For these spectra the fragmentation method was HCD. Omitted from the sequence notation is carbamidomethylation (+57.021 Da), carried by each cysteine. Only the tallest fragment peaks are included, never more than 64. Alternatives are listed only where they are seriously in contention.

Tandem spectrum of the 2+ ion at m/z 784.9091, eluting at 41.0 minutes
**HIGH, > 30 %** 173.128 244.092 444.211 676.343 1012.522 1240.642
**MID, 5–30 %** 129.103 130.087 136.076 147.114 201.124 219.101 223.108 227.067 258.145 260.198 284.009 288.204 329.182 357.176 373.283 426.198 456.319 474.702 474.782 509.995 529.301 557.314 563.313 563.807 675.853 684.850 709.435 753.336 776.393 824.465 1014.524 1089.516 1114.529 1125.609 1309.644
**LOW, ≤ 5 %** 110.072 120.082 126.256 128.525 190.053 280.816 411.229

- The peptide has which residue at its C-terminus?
  K = lysine.

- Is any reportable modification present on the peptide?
  No reportable modification.

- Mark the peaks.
  147.11	y1 +K
260.20	y2 +L
373.28	y3 +L
709.44	y6 +HQA
824.47	y7 +D
1012.52	y9 +GM
1125.61	y10 +I
563.31	y10 2+
1240.64	y11 +D
684.85	y12 2+ +Q
201.12	b2 +SL
329.18	b3 +Q
444.21	b4 +D
1309.64	b12
129.10	y1-H2O
130.09	y1-NH3
675.85	y12-H2O 2+
676.34	y12-NH3 2+
426.20	b4-H2O
173.13	a2
776.39	precursor-NH3 2+
244.09	int(QD)
357.18	int(LQD)
110.07	imm(H)

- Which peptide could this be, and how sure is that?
  SLQDIGMDHQALLK
P(correct): 0.99

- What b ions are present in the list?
  b2, b3, b4 and b12.